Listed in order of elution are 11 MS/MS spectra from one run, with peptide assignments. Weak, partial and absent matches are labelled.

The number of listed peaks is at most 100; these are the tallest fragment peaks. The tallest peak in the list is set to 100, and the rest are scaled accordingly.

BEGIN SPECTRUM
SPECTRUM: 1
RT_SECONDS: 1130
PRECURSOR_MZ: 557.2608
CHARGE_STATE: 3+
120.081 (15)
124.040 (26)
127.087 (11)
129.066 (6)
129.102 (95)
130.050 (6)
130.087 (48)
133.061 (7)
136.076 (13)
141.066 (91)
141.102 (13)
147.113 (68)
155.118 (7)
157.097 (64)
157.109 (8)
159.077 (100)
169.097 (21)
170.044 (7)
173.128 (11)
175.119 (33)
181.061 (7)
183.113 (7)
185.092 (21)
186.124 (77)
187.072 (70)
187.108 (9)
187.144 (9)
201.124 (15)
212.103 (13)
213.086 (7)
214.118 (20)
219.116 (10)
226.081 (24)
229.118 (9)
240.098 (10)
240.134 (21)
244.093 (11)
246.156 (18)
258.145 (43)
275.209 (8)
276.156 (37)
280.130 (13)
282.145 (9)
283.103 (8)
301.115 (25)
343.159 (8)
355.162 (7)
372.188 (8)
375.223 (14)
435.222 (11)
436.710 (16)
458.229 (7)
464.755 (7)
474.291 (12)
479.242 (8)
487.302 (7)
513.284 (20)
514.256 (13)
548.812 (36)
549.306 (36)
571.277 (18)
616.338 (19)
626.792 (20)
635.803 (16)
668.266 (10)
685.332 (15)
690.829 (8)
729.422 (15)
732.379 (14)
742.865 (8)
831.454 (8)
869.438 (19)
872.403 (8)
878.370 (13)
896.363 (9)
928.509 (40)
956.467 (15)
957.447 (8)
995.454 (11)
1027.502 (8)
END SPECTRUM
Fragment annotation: y1 +K = 147.113; y2 +E = 276.156; y3 +V = 375.223; y4 +V = 474.291; y6 +EE = 732.379; y7 +H = 869.438; y7++ = 435.222; y8 +S = 956.467; y9 +A = 1027.502; y9++ = 514.256; y10++ +N = 571.277; y11++ +E = 635.803; y12++ +V = 685.332; b2 +GE = 187.072; b3 +N = 301.115; y1-H2O = 129.102; y1-NH3 = 130.087; y2-H2O = 258.145; y11-H2O++ = 626.792; b3-H2O = 283.103; a2 = 159.077; int ENV = 343.159
Best match: GENVENASHEEVVEK [99%]
Formula: C68H108N20O29 | Theoretical neutral mass: 1668.7591 Da | Explained intensity: 41% | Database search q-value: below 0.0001 | Peptide ends: one end was not made by the enzyme | Stretches of unproven order: G1-E2

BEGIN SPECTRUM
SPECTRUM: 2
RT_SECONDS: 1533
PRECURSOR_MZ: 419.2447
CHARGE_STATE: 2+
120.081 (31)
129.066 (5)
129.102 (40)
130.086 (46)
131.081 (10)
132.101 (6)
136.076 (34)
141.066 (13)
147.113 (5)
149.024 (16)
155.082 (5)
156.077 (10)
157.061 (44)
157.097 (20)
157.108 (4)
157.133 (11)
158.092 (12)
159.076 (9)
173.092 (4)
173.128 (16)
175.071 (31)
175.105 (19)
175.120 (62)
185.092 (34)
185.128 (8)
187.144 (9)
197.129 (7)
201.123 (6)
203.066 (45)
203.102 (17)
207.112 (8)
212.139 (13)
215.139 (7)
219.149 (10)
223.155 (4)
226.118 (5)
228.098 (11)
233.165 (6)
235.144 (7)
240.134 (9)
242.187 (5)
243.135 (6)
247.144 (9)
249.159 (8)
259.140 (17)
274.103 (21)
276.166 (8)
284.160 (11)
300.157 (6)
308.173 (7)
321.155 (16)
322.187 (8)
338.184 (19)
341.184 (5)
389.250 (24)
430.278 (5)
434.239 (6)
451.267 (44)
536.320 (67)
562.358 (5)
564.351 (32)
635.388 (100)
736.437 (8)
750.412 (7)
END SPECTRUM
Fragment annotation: y1 +R = 175.120; y2 +T = 276.166; y3 +I = 389.250; y4 +F = 536.320; y5 +V = 635.388; y6 +T = 736.437; b2 +TT = 203.102; y1-H2O = 157.108; y1-NH3 = 158.092; y2-NH3 = 259.140; b2-H2O = 185.092; b3-H2O = 284.160; a2 = 175.105; imm F = 120.081
Best match: TTVFITR [99%]
Formula: C38H64N10O11 | Theoretical neutral mass: 836.4756 Da | Explained intensity: 38% | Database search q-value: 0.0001 | Peptide ends: one end was not made by the enzyme | Stretches of unproven order: none

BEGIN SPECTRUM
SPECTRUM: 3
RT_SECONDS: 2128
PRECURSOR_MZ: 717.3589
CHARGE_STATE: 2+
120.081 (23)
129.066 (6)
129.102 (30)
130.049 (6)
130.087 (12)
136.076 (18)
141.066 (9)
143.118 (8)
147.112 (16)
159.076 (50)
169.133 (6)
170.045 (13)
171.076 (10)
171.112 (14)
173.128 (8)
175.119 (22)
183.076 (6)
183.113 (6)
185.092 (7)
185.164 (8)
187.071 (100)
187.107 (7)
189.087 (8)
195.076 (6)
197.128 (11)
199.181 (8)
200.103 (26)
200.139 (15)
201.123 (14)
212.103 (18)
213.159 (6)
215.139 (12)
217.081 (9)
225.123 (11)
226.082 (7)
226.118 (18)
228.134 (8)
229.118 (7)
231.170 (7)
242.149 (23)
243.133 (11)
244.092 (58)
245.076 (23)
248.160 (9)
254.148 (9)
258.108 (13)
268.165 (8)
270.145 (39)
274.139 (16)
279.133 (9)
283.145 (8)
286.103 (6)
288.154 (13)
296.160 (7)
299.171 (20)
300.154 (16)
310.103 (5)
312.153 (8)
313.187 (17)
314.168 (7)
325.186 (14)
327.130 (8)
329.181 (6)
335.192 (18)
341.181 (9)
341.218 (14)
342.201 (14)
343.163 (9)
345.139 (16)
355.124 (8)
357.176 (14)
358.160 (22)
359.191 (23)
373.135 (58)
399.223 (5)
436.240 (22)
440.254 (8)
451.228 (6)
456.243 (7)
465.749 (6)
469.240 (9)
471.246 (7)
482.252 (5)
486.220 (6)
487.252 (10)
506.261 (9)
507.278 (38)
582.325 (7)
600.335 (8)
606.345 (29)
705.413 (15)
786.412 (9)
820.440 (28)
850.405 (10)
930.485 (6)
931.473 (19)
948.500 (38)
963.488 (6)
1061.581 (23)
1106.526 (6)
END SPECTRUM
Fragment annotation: y1 +K = 147.112; y2 +T = 248.160; y3 +S = 335.192; y4 +T = 436.240; y5 +A = 507.278; y6 +V = 606.345; y7 +V = 705.413; y8 +D = 820.440; y9 +Q = 948.500; y10 +I = 1061.581; b2 +DA = 187.071; b3 +G = 244.092; b4 +E = 373.135; b5 +I = 486.220; y1-H2O = 129.102; y1-NH3 = 130.087; y9-H2O = 930.485; y9-NH3 = 931.473; y9-H2O++ = 465.749; b3-H2O = 226.082; b4-H2O = 355.124; a2 = 159.076; a4 = 345.139; int AGE = 258.108; int GEI = 300.154; int DVV = 314.168; int QDV = 343.163; int IQD = 357.176; int VATS = 359.191; int IQDV = 456.243
Best match: DAGEIQDVVATSTK [99%]
Formula: C59H100N16O25 | Theoretical neutral mass: 1432.7046 Da | Explained intensity: 47% | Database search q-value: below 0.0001 | Peptide ends: one end was not made by the enzyme | Stretches of unproven order: D1-A2

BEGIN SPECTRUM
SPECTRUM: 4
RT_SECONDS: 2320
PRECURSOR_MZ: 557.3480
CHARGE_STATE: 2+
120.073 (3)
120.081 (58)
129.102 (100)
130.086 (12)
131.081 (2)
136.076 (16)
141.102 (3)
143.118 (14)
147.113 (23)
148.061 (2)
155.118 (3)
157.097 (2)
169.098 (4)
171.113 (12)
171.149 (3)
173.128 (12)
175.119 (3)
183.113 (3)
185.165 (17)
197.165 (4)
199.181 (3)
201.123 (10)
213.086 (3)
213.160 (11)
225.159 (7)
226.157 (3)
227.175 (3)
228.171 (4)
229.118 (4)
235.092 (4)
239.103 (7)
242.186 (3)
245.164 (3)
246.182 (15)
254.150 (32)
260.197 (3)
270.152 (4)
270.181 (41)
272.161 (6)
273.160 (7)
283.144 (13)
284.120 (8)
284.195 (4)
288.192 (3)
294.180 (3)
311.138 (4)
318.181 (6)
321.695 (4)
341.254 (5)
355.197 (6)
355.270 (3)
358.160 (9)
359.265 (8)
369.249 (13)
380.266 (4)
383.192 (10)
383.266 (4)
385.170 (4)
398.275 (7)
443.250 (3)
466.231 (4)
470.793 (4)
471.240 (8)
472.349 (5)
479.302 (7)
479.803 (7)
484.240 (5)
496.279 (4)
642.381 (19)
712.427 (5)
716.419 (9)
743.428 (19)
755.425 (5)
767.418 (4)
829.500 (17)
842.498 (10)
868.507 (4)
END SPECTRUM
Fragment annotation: y1 +K = 147.113; y2 +V = 246.182; y3 +I = 359.265; y4 +L = 472.349; y6 +ED = 716.419; y7 +L = 829.500; y8++ +K = 479.302; b2 +GV = 157.097; b4 +KL = 398.275; b7 +EDL = 755.425; b8 +I = 868.507; y1-NH3 = 130.086; y2-H2O = 228.171; y3-H2O = 341.254; y8-NH3++ = 470.793; b4-H2O = 380.266; a2 = 129.102; int LED = 358.160; y8++ M+1 = 479.803
Best match: GVKLEDLIVK [99%]
Formula: C51H92N12O15 | Theoretical neutral mass: 1112.6805 Da | Explained intensity: 34% | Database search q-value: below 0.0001 | Peptide ends: one end was not made by the enzyme | Stretches of unproven order: G1-V2, E5-D6

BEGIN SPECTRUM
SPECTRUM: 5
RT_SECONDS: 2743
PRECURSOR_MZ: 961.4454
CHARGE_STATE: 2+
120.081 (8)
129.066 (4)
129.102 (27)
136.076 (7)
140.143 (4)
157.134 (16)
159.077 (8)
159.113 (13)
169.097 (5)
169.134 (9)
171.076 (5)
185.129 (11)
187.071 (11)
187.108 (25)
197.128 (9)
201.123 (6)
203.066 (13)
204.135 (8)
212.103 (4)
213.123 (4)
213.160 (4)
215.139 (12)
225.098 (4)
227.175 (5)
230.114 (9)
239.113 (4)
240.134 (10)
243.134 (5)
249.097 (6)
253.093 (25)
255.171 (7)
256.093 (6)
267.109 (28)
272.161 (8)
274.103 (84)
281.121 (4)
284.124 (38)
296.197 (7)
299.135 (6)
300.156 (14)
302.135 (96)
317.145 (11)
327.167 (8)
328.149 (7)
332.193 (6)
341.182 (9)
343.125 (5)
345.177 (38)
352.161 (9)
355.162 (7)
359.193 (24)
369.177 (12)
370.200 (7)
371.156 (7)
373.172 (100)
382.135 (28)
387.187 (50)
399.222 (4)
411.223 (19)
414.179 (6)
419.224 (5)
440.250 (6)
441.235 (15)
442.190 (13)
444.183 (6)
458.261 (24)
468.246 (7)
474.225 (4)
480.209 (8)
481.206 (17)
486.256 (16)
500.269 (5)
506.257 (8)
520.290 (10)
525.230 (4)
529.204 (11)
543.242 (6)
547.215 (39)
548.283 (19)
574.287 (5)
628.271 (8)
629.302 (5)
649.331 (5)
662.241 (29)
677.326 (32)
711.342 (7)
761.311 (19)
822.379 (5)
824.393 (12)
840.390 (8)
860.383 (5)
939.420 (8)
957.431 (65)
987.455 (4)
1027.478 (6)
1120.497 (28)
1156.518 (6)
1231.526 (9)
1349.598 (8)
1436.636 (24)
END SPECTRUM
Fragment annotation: y4 = 547.215; y5 +D = 662.241; y6 +V = 761.311; y7 +V = 860.383; y8 +P = 957.431; y9 +Y = 1120.497; y11 +TQ = 1349.598; y12 +S = 1436.636; b2 +VS = 187.108; b3 +D = 302.135; b4 +A = 373.172; b5 +I = 486.256; y4-H2O = 529.204; y8-H2O = 939.420; y10-NH3 = 1231.526; b2-H2O = 169.097; b3-H2O = 284.124; b4-H2O = 355.162; b5-H2O = 468.246; a2 = 159.113; a4 = 345.177; a5 = 458.261; int SDA-H2O = 256.093; int AIS = 272.161; int SDA = 274.103; int PVV = 296.197; int STQ-H2O = 299.135; int DAI = 300.156; int STQ = 317.145; int VDH = 352.161; int DHE = 382.135; int SDAI = 387.187; int PVVD = 411.223; int HEF = 414.179; int STQY = 480.209; int VDHE = 481.206; int PVVDH = 548.283; int PVVDHE = 677.326; imm F = 120.081; imm Y = 136.076
Best match: VSDAISTQYPVVDHEFD [99%]
Formula: C85H124N20O31 | Theoretical neutral mass: 1920.8741 Da | Explained intensity: 65% | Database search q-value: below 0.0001 | Peptide ends: one end was not made by the enzyme | Stretches of unproven order: V1-S2, T7-Q8, H14-D17

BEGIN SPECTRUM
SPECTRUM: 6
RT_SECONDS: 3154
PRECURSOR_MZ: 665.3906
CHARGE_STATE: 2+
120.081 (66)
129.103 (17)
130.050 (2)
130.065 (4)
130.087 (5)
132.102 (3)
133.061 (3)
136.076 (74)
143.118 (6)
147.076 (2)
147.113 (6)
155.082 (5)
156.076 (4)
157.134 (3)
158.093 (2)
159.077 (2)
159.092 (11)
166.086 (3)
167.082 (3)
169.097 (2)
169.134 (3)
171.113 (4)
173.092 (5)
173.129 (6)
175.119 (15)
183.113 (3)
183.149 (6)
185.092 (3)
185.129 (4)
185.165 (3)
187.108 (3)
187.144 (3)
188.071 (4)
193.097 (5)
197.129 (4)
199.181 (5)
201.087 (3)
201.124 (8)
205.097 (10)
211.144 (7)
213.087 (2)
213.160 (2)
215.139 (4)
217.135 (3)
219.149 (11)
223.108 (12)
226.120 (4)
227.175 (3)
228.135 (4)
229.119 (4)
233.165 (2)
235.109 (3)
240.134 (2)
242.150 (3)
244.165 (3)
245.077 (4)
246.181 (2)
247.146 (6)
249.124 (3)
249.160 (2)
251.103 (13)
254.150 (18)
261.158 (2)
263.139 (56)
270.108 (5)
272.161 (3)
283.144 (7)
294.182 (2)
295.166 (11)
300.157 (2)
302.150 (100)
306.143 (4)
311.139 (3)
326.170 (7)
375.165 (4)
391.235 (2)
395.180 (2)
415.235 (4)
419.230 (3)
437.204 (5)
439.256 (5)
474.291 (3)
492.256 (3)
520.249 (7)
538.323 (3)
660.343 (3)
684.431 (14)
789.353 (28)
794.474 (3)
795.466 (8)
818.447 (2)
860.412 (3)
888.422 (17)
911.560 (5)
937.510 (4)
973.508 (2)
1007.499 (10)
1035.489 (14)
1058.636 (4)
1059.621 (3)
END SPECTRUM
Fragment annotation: y1 +K = 147.113; y2 +V = 246.181; y4 +DL = 474.291; y6 +PL = 684.431; y8 +VQ = 911.560; y9 +F = 1058.636; b2 +AT = 173.092; b3 +V = 272.161; b4 +F = 419.230; y1-H2O = 129.103; y1-NH3 = 130.087; y7-H2O = 794.474; y7-NH3 = 795.466; b2-H2O = 155.082; b3-H2O = 254.150; a3 = 244.165; a4 = 391.235; imm F = 120.081
Best match: ATVFVQPLDLVK [80%]

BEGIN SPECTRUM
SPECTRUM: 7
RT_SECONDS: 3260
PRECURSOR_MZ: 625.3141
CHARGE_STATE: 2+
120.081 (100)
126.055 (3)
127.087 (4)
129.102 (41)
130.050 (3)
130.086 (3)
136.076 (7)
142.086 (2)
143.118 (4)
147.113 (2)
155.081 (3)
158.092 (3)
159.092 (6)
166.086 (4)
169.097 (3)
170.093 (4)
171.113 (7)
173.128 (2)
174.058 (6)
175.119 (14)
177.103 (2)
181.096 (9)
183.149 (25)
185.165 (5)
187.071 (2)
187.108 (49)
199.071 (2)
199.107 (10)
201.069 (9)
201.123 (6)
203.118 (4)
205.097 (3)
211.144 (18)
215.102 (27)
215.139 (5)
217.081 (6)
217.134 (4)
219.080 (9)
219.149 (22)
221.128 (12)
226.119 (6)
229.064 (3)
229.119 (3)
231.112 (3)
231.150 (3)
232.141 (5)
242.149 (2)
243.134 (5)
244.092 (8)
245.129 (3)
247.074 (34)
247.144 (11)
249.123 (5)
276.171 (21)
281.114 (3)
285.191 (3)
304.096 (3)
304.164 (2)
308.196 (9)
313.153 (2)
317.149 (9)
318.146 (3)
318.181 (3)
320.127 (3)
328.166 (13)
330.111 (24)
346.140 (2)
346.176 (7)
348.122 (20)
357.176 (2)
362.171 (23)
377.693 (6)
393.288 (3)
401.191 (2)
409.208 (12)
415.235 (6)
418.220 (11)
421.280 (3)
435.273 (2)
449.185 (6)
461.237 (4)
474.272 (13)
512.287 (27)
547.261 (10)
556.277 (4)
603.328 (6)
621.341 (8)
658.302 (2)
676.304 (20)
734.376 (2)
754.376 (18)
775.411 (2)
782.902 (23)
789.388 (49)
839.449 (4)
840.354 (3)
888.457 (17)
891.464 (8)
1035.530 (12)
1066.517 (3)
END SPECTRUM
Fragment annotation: y1 +R = 175.119; y2 +G = 232.141; y3 +W = 418.220; y4 +E = 547.261; y5 +E = 676.304; y6 +I = 789.388; y7 +V = 888.457; y8 +F = 1035.530; b2 +DV = 215.102; b3 +F = 362.171; b4 +V = 461.237; y1-NH3 = 158.092; y3-NH3 = 401.191; a2 = 187.108; imm F = 120.081; imm W = 159.092
Best match: DVFVIEEWGR [99%]
Formula: C58H84N14O17 | Theoretical neutral mass: 1248.6139 Da | Explained intensity: 36% | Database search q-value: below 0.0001 | Peptide ends: one end was not made by the enzyme | Stretches of unproven order: D1-V2

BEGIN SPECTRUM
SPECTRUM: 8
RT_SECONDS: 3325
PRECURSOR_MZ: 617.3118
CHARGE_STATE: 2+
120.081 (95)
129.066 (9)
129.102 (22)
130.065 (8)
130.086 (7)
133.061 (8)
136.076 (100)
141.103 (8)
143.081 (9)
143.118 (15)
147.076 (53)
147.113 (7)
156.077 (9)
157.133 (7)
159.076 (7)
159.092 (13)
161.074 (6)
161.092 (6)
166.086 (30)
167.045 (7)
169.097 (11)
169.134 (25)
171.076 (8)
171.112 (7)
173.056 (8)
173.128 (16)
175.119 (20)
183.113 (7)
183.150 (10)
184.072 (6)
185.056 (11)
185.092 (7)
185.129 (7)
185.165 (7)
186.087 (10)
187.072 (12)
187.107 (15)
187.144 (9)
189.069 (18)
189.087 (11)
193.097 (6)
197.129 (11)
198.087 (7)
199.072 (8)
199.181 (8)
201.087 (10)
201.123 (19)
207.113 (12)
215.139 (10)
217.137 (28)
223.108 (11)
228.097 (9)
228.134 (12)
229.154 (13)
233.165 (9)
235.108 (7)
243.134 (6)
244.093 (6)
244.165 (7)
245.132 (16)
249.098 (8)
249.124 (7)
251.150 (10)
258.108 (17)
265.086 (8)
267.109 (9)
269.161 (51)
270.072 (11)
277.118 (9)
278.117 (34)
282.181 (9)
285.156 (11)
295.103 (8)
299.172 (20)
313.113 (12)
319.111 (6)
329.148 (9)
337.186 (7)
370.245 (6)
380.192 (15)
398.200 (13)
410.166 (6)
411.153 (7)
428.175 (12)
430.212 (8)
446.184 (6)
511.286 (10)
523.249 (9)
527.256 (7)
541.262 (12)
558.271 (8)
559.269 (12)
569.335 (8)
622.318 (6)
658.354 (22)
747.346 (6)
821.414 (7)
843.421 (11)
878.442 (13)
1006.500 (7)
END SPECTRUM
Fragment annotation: y2 +GA = 147.076; y3 +M = 278.117; b2 +ST = 189.087; b5 +GEA = 446.184; b6 +L = 559.269; b9 +VQG = 843.421; y2-H2O = 129.066; b2-H2O = 171.076; b3-H2O = 228.097; b5-H2O = 428.175; b6-H2O = 541.262; a2 = 161.092
Best match: STGEALVQGLMGA [90%]
Formula: C51H88N14O19S | Theoretical neutral mass: 1232.6071 Da | Explained intensity: 14% | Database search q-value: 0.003 | Peptide ends: one end was not made by the enzyme | Stretches of unproven order: S1-T2, G3-A5, V7-G9, G12-A13

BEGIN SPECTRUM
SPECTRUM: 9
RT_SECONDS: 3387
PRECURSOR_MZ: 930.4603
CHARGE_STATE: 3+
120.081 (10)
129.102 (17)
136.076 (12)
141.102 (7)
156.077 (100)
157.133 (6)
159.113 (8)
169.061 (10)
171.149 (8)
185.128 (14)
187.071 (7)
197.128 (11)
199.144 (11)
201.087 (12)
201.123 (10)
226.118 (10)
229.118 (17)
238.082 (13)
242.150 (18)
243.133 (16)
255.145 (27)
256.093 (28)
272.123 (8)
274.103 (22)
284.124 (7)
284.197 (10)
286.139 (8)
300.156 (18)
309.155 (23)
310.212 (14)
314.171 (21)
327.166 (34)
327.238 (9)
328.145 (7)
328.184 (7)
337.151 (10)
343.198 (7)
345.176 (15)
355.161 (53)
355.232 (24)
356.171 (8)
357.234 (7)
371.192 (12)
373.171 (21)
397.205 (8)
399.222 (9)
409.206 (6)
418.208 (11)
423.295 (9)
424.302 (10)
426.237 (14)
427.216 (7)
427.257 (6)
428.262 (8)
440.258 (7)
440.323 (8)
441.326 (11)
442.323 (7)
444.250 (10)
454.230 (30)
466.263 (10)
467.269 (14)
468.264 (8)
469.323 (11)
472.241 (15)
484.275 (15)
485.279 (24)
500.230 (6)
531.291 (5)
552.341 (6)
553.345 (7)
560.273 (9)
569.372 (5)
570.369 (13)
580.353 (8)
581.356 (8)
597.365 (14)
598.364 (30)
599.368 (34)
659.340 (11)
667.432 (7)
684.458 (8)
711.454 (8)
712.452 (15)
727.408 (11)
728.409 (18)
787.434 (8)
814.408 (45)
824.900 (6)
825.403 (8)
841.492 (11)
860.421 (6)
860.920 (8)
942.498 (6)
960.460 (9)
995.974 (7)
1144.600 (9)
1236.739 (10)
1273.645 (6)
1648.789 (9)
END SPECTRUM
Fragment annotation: y1 +H = 156.077; y2 +V = 255.145; y3 +Y = 418.208; y4 +L = 531.291; y7 +PGE = 814.408; y8 +K = 942.498; y10 +TT = 1144.600; y11 +E = 1273.645; y15 = 1648.789; y15++ = 824.900; y16++ +A = 860.421; y18++ +AE = 960.460; y19++ +A = 995.974; b2 +EG = 187.071; b3 +S = 274.103; b4 +V = 373.171; b5 +V = 472.241; b2-H2O = 169.061; b3-H2O = 256.093; b4-H2O = 355.161; b5-H2O = 454.230; a4 = 345.176; int AAE = 272.123; int PGE = 284.124; int DLA = 300.156; int VVD = 314.171; int VDL = 328.184; int GSVV = 343.198; int DLAA = 371.192; int PGEL = 397.205; int VDLA = 399.222; int VVDL = 427.257; int PGELY = 560.273; int PGELYV = 659.340; imm F = 120.081; imm Y = 136.076; y15++ M+1 = 825.403; y16++ M+1 = 860.920
Best match: EGSVVVDLAAEAGGNFETTKPGELYVH [99%]
Formula: C123H189N31O43 | Theoretical neutral mass: 2788.3556 Da | Explained intensity: 45% | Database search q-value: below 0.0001 | Peptide ends: one end was not made by the enzyme | Stretches of unproven order: E1-G2, V6-L8, A10-E11, G13-F16, P21-E23

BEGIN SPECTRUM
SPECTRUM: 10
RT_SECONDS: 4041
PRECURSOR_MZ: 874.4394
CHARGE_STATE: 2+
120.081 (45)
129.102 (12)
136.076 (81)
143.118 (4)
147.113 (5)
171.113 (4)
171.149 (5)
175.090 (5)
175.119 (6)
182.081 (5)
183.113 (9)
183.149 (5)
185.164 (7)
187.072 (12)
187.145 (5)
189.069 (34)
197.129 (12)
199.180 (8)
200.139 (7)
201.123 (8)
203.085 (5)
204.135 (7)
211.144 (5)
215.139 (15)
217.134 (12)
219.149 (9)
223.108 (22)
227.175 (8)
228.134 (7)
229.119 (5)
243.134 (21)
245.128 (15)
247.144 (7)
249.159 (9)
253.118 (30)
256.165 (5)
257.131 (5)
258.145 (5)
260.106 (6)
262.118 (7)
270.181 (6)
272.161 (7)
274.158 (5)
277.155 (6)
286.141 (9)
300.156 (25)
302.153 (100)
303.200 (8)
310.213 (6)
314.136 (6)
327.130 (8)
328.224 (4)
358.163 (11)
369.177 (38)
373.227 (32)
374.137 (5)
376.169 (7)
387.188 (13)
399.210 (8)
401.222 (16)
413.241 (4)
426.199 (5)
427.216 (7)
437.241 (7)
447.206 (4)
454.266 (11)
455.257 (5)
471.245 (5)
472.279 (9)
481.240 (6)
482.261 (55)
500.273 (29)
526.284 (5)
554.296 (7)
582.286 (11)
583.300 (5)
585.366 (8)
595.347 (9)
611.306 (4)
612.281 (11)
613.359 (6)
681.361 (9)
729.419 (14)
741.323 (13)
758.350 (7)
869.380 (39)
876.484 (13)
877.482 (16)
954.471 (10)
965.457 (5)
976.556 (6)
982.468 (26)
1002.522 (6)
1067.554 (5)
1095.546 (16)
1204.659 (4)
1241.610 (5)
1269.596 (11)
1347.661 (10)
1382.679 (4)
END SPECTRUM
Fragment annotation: y2 +YA = 253.118; y12 = 1347.661; b2 +MG = 189.069; b3 +L = 302.153; b4 +V = 401.222; b12 = 1269.596; b13 +L = 1382.679; a3 = 274.158; a4 = 373.227; a12 = 1241.610; int GLV = 270.181; int LVP = 310.213; int PPGTQ = 481.240; int PPGTQM = 612.281; imm Y = 136.076
Best match: MGLVPPGTQMEQLLYA [60%]

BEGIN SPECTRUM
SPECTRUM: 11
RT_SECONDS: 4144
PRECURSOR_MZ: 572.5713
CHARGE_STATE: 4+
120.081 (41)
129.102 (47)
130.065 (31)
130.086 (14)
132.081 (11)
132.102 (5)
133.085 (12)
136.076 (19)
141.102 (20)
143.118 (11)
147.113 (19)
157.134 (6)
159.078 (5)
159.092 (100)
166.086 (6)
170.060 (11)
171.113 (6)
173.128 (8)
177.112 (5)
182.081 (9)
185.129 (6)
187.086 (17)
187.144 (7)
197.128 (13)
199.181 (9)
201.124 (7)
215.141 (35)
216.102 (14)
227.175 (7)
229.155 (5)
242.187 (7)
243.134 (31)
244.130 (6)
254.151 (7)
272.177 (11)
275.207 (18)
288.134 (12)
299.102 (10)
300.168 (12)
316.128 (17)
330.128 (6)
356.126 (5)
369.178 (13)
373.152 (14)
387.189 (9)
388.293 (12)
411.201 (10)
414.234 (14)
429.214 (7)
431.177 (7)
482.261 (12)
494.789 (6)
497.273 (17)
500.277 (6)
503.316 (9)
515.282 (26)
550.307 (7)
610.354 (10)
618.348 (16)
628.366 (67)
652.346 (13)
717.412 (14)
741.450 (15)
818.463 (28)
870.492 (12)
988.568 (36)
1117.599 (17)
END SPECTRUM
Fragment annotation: y1 +K = 147.113; y2 +K = 275.207; y3 +I = 388.293; y4 +D = 503.316; y5 +D = 618.348; y6 +V = 717.412; y7 +T = 818.463; y9 +GL = 988.568; y9++ = 494.789; y10 +E = 1117.599; y11++ +W = 652.346; b2 +KN[+0.9840] = 244.130; b4 +GL = 414.234; b5 +T = 515.282; b6 +L = 628.366; b7 +I = 741.450; b8 +E = 870.492; y1-H2O = 129.102; y1-NH3 = 130.086; y10-H2O++ = 550.307; b5-H2O = 497.273; b6-H2O = 610.354; int GL-CO = 143.118; int GL = 171.113; int TV-CO = 173.128; int LT-CO = 187.144; int LT-H2O = 197.128; int LI-CO = 199.181; int TV = 201.124; int LT = 215.141; int LI = 227.175; int IK = 242.187; int IE = 243.134; int LW-CO = 272.177; int WE-CO = 288.134; int LW = 300.168; int WE = 316.128; int VDD = 330.128; int WEG = 373.152; int N[+0.9840]GLT = 387.189; int ELW-H2O = 411.201; int ELW = 429.214; int TVDD = 431.177; imm W = 159.092
Best match: KN[+0.9840]GLTLIELWEGLTVDDIKK isolated at M+1 [90%]
Formula: C104H172N24O33 | Theoretical neutral mass: 2285.2519 Da | Explained intensity: 73% | Stretches of unproven order: K1-N2, G3-L4, G12-L13

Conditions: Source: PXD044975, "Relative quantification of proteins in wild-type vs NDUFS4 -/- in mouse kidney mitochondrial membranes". Sample source (organism): Mus musculus. The digestion used trypsin. MS instrument: Q Exactive HF | fragmentation: HCD.